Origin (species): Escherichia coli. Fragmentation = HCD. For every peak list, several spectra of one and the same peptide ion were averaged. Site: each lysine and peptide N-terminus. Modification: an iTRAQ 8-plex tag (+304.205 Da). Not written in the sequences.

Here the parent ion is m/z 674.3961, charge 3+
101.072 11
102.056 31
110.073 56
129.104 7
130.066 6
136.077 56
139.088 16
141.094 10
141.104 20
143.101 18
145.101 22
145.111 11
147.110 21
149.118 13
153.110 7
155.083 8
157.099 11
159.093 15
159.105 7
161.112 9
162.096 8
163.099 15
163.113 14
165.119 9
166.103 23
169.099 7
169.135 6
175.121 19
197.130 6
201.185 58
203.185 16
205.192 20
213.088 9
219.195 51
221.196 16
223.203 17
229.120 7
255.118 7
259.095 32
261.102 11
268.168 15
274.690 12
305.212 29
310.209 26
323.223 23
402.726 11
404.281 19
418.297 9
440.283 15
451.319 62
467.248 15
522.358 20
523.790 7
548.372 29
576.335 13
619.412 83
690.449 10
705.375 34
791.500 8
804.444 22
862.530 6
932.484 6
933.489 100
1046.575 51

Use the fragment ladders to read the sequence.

The neutral mass of the precursor (m/z 674.3961, 3+) is 2020.166 Da.

The y series is read from the C-terminus and starts from water plus a proton (19.018):
y1 451.319: +432.301 = K(+304.21)
y2 522.358: +71.039 = A
y3 619.412: +97.054 = P
y4 690.449: +71.037 = A
y5 791.500: +101.051 = T
y6 862.530: +71.030 = A
From: last y ion; to: whole peptide (MH+); difference: 1158.64 = an unresolved gap

b series, read from the N-terminus, beginning at a proton (1.007):
b1 404.281: +403.274 = V with the terminal +304.21
b3 576.335: +172.054 = a gap that may be D + G (this step gives no order)
b4 705.375: +129.040 = E
b5 804.444: +99.069 = V
b6 933.489: +129.045 = E
b7 1046.575: +113.086 = L/I

From b 1046.575, y 862.530 and the neutral mass: 113.08 = L/I

That gives V(172.054 Da)EVELLATAPAK; these steps do not settle the rest. Any L could be I.

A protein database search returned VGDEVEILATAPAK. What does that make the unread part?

GD weighs 172.048, for the gap of 172.054.
The whole peptide comes to 2020.167 Da, against 2020.166 measured.

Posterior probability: 99%
Fragment ions: 451.319 [y1 +K], 522.358 [y2 +A], 619.412 [y3 +P], 310.209 [y3^2], 690.449 [y4 +A], 791.500 [y5 +T], 862.530 [y6 +A], 404.281 [b1 +V], 576.335 [b3 +GD], 705.375 [b4 +E], 804.444 [b5 +V], 933.489 [b6 +E], 1046.575 [b7 +I], 102.056 [imm(E)], 305.212 [intact tag]